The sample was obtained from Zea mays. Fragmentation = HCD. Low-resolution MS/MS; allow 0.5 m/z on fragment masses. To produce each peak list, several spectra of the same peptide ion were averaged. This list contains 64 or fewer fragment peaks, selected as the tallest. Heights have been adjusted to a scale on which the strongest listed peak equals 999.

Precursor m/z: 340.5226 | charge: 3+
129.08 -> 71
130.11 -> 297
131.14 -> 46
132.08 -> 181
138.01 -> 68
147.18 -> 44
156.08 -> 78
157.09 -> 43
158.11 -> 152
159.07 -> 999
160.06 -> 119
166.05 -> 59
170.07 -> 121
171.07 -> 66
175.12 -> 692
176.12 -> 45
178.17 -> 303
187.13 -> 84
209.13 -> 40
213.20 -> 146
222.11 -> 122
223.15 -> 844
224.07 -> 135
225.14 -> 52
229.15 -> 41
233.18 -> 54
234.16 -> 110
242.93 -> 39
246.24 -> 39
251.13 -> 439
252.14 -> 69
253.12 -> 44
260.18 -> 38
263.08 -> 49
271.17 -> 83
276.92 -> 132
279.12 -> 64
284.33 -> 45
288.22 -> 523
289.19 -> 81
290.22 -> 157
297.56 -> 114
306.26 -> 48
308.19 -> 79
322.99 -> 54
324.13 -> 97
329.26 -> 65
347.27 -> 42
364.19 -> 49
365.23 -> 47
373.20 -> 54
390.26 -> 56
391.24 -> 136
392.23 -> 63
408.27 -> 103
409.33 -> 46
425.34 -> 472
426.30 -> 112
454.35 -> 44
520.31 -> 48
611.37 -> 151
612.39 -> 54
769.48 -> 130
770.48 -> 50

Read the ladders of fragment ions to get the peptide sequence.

A neutral mass of 1018.546 Da follows from the precursor at m/z 340.5226 with charge 3+.

y ladder (C-terminus first), start = water + proton (19.018):
y1 175.12: +156.10 = R
y2 288.22: +113.10 = L/I
y3 425.34: +137.12 = H
y4 611.37: +186.03 = W
y6 769.48: +158.11 = perhaps A + S, or G + T (order unknown)
Beyond the last y ion, up to the whole peptide (MH+): 250.07 = perhaps C + F, or C + M(+15.99), or H + L/I, or S + Y (order unknown)

b series, read from the N-terminus, starting from a proton (1.007):
b2 251.13: +250.12 = perhaps C + F, or C + M(+15.99), or H + L/I, or S + Y (order unknown)
b3 308.19: +57.06 = G

Between the cleavages of b 308.19 and y 611.37, by the precursor mass: 101.00 = T

Together the steps give <250.12>GTWHLR, with each open stretch written as its mass. L is written for L/I.

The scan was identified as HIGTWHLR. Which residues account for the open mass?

250.12 = HI (calculated 250.143)
Calculated mass 1018.546 Da; observed 1018.546 Da.

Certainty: 99%
Identified fragments: 158.11 [y1-NH3] | 159.07 [W immonium] | 175.12 [y1] | 213.20 [y3 2+] | 223.15 [a2] | 233.18 [b2-H2O] | 251.13 [b2] | 271.17 [y2-NH3] | 288.22 [y2] | 290.22 [b3-H2O] | 306.26 [y4 2+] | 308.19 [b3] | 391.24 [b4-H2O] | 408.27 [y3-NH3] | 425.34 [y3] | 426.30 [y3 13C] | 611.37 [y4] | 612.39 [y4 13C] | 769.48 [y6] | 770.48 [y6 13C]